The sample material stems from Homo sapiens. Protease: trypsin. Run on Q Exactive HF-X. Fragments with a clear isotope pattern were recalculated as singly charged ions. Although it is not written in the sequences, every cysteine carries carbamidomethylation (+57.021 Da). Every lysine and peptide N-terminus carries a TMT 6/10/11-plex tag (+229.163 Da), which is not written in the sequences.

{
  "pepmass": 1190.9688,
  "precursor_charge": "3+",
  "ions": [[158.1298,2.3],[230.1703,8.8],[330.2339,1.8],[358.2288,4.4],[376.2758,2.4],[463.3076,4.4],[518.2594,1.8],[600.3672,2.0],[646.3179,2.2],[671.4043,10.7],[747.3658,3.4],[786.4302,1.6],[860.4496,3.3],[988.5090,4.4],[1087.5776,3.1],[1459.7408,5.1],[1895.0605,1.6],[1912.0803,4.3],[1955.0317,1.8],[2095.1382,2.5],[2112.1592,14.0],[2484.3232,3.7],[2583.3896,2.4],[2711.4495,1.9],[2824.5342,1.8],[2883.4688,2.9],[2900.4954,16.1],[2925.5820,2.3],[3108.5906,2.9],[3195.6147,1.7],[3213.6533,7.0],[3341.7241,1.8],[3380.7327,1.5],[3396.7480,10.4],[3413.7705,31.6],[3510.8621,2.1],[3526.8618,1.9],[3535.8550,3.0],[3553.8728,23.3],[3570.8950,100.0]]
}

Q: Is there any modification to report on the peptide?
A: No, none.

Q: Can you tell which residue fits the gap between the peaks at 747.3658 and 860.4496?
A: Difference 113.0838, in line with leucine or isoleucine (L/I) (residue mass 113.0841).

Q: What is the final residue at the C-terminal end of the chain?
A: Lysine, K.

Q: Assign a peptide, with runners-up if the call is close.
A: QCQTLQVSVADAEQRGENALKDAHSK [99%]

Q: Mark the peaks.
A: 376.28 is y1+ | 463.31 is y2+ | 600.37 is y3+ | 671.40 is y4+ | 786.43 is y5+ | 1912.08 is y13+ | 2112.16 is y15+ | 2484.32 is y19+ | 2583.39 is y20+ | 2711.45 is y21+ | 2824.53 is y22+ | 2925.58 is y23+ | 3213.65 is y25+ | 358.23 is b1+ | 518.26 is b2+ | 646.32 is b3+ | 747.37 is b4+ | 860.45 is b5+ | 988.51 is b6+ | 1087.58 is b7+ | 1459.74 is b11+ | 2900.50 is b22+ | 3108.59 is b24+ | 3195.61 is b25+ | 1895.06 is y13-NH3+ | 2095.14 is y15-NH3+ | 2883.47 is b22-NH3+ | 330.23 is a1+ | 3570.90 is p+ | 230.17 is intact tag

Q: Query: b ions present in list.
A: b1, b2, b3, b4, b5, b6, b7, b11, b22, b24 and b25.